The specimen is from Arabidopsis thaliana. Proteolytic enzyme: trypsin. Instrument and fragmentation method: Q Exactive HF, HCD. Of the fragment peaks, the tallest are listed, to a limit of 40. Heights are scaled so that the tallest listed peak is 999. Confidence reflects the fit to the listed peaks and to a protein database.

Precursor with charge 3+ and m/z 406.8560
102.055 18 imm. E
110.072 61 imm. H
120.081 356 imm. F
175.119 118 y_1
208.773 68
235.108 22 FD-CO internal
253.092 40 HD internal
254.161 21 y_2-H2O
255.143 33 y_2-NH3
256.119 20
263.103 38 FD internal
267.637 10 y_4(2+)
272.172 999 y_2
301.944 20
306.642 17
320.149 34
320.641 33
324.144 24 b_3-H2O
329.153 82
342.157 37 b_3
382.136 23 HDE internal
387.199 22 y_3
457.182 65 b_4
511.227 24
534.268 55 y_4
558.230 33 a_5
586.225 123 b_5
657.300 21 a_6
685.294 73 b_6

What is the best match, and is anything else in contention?
1) GFHDEVFDPR: confident, 99%